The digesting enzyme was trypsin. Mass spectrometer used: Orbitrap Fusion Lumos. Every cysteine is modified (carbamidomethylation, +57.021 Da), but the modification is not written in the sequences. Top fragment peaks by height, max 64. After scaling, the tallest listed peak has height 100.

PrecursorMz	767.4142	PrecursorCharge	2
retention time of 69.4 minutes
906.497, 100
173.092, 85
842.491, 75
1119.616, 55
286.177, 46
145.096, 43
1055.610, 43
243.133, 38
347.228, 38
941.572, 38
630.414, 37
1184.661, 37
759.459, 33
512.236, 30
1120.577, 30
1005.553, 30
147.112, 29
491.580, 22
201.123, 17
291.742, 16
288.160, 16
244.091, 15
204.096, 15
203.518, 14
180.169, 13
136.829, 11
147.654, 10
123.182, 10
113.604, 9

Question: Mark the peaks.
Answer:
* 145.096 = a2
* 147.112 = y1
* 173.092 = b2
* 201.123 = internal TV
* 243.133 = internal LE
* 244.091 = internal EN
* 286.177 = b3
* 347.228 = y3
* 512.236 = b5-NH3
* 630.414 = y6
* 759.459 = y7
* 842.491 = y8-CH4SO
* 906.497 = y8
* 1005.553 = y9
* 1055.610 = y10-CH4SO
* 1119.616 = y10

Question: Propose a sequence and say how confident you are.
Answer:
1. TALENVM[Oxidation]EGLITVK - high, 99%

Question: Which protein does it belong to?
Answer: Amino acid ABC transporter ATP-binding protein (CV021_14585, A0A7Z1SC00), residues 94 to 107 (not unique: other genes encoding it, 6).

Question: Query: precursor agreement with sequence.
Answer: With a calculated m/z of 767.4133, the error comes to +1.2 ppm.

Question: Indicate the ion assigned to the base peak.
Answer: That's y8 at m/z 906.497, in other words the last 8 residues (MEGLITVK), charge 1+.